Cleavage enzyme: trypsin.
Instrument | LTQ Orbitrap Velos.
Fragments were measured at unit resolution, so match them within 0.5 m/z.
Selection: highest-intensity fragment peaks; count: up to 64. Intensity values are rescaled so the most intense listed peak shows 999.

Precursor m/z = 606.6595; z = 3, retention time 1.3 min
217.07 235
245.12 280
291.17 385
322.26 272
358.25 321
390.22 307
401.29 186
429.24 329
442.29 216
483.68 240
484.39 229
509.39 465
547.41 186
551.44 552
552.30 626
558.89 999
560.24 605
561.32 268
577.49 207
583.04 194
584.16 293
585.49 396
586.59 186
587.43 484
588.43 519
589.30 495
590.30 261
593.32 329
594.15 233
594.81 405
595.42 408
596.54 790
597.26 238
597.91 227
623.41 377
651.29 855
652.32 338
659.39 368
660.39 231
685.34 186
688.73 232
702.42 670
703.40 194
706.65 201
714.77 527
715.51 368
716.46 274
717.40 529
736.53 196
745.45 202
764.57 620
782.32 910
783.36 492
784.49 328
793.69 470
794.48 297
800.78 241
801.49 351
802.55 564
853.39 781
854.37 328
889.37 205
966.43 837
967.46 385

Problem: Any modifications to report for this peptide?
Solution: The answer is no.

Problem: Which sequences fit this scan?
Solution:
1. TLNIFIVDNANNVVSGK - confident, 99%

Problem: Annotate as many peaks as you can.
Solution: 245.12 y5^2, 291.17 y3, 390.22 y4, 442.29 b4, 509.39 y10^2, 551.44 b10^2, 558.89 y11^2, 685.34 b6-NH3, 688.73 y13^2, 702.42 b6, 703.40 b6 M+1, 714.77 b13^2, 717.40 y7, 736.53 y14-H2O^2, 745.45 y14^2, 764.57 b14^2, 801.49 b7, 802.55 y15^2

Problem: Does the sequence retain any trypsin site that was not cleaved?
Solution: It has none.

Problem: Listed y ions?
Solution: y3, y4, y5, y7, y10, y11, y13, y14 and y15.

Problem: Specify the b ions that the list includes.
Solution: b4, b6, b7, b10, b13 and b14.